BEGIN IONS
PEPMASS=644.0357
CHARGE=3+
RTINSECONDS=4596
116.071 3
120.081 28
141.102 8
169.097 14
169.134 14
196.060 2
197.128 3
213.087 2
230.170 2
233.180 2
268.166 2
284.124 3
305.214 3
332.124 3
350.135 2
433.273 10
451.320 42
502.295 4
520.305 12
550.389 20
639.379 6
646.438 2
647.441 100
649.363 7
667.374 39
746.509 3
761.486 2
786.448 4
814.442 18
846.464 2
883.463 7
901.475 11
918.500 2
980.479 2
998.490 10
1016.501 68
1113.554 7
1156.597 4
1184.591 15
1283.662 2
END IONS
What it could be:
  [TMTpro]-QSFFSDPAVPVK[TMTpro]	confident, 99%
PTMs: a TMTpro tag on the N-terminus and a TMTpro tag on K12
Explained intensity: 96%
Bonds covered: 11 of 11
Precursor neutral mass: 1929.085 Da
Peak identities: 120.08 = imm F, 141.10 = int PA-CO, 169.10 = int PA, 169.13 = int VP-CO, 197.13 = int VP, 213.09 = int DP, 268.17 = int PAV, 284.12 = int DPA, 305.21 = whole tag, 332.12 = int FSD-H2O, 350.14 = int FSD, 433.27 = b1, 451.32 = y1, 502.30 = b2-H2O, 520.31 = b2, 550.39 = y2, 639.38 = a3, 647.44 = y3, 649.36 = b3-H2O, 667.37 = b3, 746.51 = y4, 786.45 = a4, 814.44 = b4, 883.46 = b5-H2O, 901.48 = b5, 998.49 = b6-H2O, 1016.50 = b6, 1113.55 = b7, 1156.60 = a8, 1184.59 = b8, 1283.66 = b9

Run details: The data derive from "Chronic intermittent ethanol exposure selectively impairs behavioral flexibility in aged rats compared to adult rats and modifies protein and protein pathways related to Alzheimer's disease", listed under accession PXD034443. Sample from Rattus norvegicus. Hippocampus homogenized in 8 M urea/HEPES by sonication, reduced with TCEP, alkylated with iodoacetamide, trypsin digested; TMTpro labelled, fractionated, phosphopeptides enriched for phospho runs; analysed on Q Exactive HF. Protein digestion was performed with trypsin. The experiment used Q Exactive HF as its mass spectrometer.